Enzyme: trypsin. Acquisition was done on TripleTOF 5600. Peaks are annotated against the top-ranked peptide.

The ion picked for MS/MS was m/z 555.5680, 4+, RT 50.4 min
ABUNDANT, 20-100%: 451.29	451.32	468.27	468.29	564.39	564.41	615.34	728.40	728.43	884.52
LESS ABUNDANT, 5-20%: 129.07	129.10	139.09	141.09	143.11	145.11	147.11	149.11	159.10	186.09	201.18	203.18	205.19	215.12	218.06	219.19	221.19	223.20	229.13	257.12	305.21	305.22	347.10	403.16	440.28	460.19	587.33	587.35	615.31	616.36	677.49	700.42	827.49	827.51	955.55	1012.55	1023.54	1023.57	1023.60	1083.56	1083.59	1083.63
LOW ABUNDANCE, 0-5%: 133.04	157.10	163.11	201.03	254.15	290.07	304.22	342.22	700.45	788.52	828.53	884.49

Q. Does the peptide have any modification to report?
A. Modified: yes (an iTRAQ 8-plex tag on the N-terminus, carbamidomethylation on C11 and an iTRAQ 8-plex tag on K15).

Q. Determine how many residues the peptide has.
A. It has 15 residues.

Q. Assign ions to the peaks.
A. 451.32 -> y1 | 564.41 -> y2 | 677.49 -> y3 | 1023.57 -> y6 | 468.27 -> b1 | 615.34 -> b2 | 728.43 -> b3 | 827.49 -> b4 | 884.52 -> b5 | 955.55 -> b6 | 1083.63 -> b8 | 788.52 -> y4-H2O | 440.28 -> a1 | 587.35 -> a2 | 129.07 -> int. GA | 129.10 -> int. VG-CO | 157.10 -> int. VG | 186.09 -> int. GAG | 218.06 -> int. GC[+57.0215] | 257.12 -> int. GAGA | 347.10 -> int. GC[+57.0215]E | 403.16 -> int. C[+57.0215]EL | 133.04 -> imm(C(cam))

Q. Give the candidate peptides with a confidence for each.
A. [+304.2054]-YFLVGAGAIGC[+57.0215]ELLK[+304.2054]
Probability: 99%

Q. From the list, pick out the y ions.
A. y1, y2, y3 and y6.

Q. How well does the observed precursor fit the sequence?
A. Calculated m/z: 555.5734; error: -9.7 ppm.

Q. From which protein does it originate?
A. Ubiquitin-like modifier-activating enzyme 1 (UBA1, A0ABI7WAR7), residues 485 to 499 (not unique: other genes encoding it, 2).

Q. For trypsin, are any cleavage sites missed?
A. None present.